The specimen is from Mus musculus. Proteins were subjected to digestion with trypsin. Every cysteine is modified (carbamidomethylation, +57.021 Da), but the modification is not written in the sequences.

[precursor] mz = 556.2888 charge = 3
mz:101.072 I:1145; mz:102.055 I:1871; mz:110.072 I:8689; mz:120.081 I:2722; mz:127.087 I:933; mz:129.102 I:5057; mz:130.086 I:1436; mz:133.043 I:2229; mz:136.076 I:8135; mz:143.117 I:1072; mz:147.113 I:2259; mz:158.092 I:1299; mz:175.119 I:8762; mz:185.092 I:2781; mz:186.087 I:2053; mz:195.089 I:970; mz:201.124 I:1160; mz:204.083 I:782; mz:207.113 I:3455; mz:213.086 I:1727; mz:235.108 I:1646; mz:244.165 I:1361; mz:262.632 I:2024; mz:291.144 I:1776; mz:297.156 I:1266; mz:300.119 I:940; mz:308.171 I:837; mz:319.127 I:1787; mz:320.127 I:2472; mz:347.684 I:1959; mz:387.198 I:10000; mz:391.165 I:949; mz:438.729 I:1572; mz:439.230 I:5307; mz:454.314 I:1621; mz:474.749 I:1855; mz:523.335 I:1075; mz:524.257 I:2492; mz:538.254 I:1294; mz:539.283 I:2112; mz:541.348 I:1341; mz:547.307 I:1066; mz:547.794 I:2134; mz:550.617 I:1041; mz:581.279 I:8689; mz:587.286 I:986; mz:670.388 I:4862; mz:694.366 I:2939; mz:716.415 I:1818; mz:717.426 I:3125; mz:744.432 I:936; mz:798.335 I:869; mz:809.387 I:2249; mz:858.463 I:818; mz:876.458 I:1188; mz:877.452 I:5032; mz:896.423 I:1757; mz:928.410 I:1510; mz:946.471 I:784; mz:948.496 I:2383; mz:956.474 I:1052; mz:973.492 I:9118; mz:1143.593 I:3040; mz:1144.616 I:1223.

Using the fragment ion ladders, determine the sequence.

Taking the precursor at m/z 556.2888 with its charge of 3+, we get a neutral mass of 1665.845 Da.

The y ladder begins at 19.018 (water plus a proton) and is read from the C-terminus:
y1 175.119: +156.101 = R
y3 387.198: +212.079 = possibly D + P (order not shown)
y4 524.257: +137.059 = H
y5 581.279: +57.022 = G
y6 694.366: +113.087 = L/I
y7 809.387: +115.021 = D
y8 896.423: +87.036 = S
Beyond the last y ion, up to the whole peptide (MH+): 770.43 = residues left unassigned

b series, read from the N-terminus, starting from a proton (1.007):
b ion 454.314: +453.307 = residues left unassigned
b ion 541.348: +87.034 = S
b ion 670.388: +129.040 = E
b ion 858.463: +188.075 = possibly G + M, or S + T (order not shown)
b ion 973.492: +115.029 = D
b ion 1143.593: +170.101 = possibly A + V, or G + L/I (order not shown)

Between the cleavages of b 670.388 and y 896.423, by the precursor mass: 101.05 = T

Combined: {453.307}SETSDLGH{212.079}R. These steps give only the mass of each gap. Leu and Ile weigh the same, so both are written L.

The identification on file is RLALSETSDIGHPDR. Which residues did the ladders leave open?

- RLAL: calculated 453.306, observed 453.307
- PD: calculated 212.080, observed 212.079
The peptide's calculated mass is 1665.843 Da.

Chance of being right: 99%
Matched peaks: {"175.12": "y1 +R", "387.20": "y3 +PD", "524.26": "y4 +H", "262.63": "y4^2", "581.28": "y5 +G", "291.14": "y5^2", "694.37": "y6 +I", "347.68": "y6^2", "809.39": "y7 +D", "896.42": "y8 +S", "454.31": "b4", "541.35": "b5 +S", "670.39": "b6 +E", "858.46": "b8 +TS", "973.49": "b9 +D", "1143.59": "b11 +IG", "158.09": "y1-NH3", "127.09": "b2-NH3^2", "523.34": "b5-H2O", "956.47": "b9-NH3", "550.62": "precursor-NH3^3", "185.09": "internal PD-CO", "195.09": "internal GH", "201.12": "internal LS", "213.09": "internal PD", "308.17": "internal IGH", "102.06": "imm E", "110.07": "imm H"}